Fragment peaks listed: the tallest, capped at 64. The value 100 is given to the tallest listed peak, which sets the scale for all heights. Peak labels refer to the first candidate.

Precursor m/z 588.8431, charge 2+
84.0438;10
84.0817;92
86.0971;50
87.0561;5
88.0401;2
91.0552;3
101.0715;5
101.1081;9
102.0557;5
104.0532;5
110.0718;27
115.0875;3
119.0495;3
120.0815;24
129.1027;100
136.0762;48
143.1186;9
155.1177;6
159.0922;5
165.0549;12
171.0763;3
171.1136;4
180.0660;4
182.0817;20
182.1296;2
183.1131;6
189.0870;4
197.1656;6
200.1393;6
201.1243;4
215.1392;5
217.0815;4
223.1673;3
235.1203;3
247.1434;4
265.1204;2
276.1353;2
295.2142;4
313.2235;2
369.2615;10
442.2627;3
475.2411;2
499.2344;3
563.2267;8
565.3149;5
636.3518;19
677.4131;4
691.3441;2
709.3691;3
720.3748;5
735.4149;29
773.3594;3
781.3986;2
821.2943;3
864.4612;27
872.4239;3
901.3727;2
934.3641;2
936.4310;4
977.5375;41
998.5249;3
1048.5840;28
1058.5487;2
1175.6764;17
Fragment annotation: immonium E-H2O 84.0438 | immonium K-NH3 84.0817 | immonium L/I 86.0971 | immonium N 87.0561 | a1 101.1081 | immonium E 102.0557 | immonium Y 136.0762 | int VA-CO 143.1186 | int VA 171.1136 | y1 182.0817 | b2-H2O 182.1296 | b2-NH3 183.1131 | b2 200.1393 | b3-H2O 295.2142 | b3 313.2235 | b4 442.2627 | y4 565.3149 | y5 636.3518 | y6 735.4149 | y7 864.4612 | y8 977.5375 | y9 1048.5840
Best hit: KALEVANRLY
How sure: high
Monoisotopic mass: 1175.6663 Da
Precursor mass error: +4.6 ppm
Share of listed intensity explained: 57%
Backbone bonds with an ion: 7 of 9
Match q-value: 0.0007
Protein match: Probable bifunctional dTTP/UTP pyrophosphatase/methyltransferase protein (ASMTL, O95671)
Position in protein: 65-74
Species: Homo sapiens
Residues the ladder does not order: N7-L9

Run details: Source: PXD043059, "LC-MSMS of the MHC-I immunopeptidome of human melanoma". The analysed material came from Homo sapiens. Was there a digestion step? No, the peptides were measured without protease treatment. Analysis was carried out on orbitrap.